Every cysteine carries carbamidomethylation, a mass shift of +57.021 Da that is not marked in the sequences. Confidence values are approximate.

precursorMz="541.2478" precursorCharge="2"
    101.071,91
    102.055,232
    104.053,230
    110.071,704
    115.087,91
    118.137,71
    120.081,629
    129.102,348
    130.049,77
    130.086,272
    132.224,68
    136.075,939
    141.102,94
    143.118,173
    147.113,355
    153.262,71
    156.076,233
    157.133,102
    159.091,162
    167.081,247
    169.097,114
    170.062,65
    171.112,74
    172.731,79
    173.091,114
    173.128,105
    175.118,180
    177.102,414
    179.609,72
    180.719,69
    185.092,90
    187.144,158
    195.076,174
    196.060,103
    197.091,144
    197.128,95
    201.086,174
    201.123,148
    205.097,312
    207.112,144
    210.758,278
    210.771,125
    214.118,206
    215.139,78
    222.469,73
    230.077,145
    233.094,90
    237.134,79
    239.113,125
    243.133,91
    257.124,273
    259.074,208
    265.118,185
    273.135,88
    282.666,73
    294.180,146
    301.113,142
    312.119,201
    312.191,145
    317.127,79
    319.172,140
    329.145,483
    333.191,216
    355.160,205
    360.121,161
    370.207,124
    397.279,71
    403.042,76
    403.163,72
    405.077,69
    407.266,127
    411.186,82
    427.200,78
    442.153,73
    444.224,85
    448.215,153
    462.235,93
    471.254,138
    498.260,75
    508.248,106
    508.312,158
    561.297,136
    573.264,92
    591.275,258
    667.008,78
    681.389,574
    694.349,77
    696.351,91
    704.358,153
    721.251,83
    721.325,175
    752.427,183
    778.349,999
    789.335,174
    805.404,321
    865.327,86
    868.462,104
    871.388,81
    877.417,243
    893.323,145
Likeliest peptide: EM[+15.9949]TLEEWK (confidence 0.99)
Modifications: oxidation on M2 | Elemental formula: C47H72N10O17S | Error: +1.2 ppm | Matched intensity: 18% | Protein match: Plasminogen activator inhibitor 1 RNA-binding protein-like isoform X1 (LOC116301688, A0A6P8IIE3) | Precursor neutral mass: 1080.481 Da
What each peak is: y1 at 147.113, y2 at 333.191, y3 at 462.235, y4 at 591.275, y5 at 704.358, y6 at 805.404, y1-H2O at 129.102, y1-NH3 at 130.086, y3-H2O at 444.224, y4-H2O at 573.264, b2-H2O at 259.074, b3-H2O at 360.121, a1 at 102.055, imm M at 104.053, imm W at 159.091

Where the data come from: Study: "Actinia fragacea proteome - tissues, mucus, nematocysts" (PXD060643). This sample is of Actinia fragacea origin. Digestion was done with trypsin. The mass spectrometer used for acquisition was Q Exactive HF.